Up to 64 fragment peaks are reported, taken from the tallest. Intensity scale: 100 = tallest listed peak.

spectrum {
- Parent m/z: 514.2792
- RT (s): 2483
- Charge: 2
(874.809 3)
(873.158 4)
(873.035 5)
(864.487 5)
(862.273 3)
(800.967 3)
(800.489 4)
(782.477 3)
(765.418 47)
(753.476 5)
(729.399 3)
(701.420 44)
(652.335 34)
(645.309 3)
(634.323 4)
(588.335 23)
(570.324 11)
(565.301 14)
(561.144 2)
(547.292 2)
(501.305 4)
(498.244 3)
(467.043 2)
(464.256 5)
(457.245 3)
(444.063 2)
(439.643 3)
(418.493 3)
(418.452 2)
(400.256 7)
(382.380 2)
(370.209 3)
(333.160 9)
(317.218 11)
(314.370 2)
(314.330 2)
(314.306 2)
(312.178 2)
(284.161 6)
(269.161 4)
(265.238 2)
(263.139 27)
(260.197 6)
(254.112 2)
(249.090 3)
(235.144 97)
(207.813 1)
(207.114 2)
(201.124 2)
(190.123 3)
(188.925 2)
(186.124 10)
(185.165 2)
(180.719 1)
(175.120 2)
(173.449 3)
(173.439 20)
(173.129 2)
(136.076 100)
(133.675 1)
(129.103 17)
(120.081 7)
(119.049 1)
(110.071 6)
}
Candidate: YVISTM[+15.9949]GKL
ID confidence: 0.99
Mods: oxidation on M6
Molecular formula: C46H78N10O14S
Calculated monoisotopic mass: 1026.5420 Da
Precursor mass error: +1.8 ppm
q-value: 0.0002
Source protein: T-complex protein 11-like protein 2 (TCP11L2, Q8N4U5)
Species: Homo sapiens
Order taken from the database: K8-L9
Fragment ions: 136.08 -> imm(Y); 173.13 -> int. IS-CO; 186.12 -> int. GK; 201.12 -> int. IS; 235.14 -> a2; 249.09 -> int. TM[+15.9949]; 260.20 -> y2; 263.14 -> b2; 317.22 -> y3; 333.16 -> int. M[+15.9949]GK; 400.26 -> y4-CH4SO; 464.26 -> y4; 501.31 -> y5-CH4SO; 547.29 -> y5-H2O; 565.30 -> y5; 588.34 -> y6-CH4SO; 634.32 -> y6-H2O; 652.34 -> y6; 701.42 -> y7-CH4SO; 765.42 -> y7; 800.49 -> y8-CH4SO; 864.49 -> y8

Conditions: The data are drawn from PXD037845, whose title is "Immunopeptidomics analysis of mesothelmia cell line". The analysed material came from Homo sapiens. The peptides were analyzed without enzymatic digestion. Note that the instrument was Orbitrap Fusion.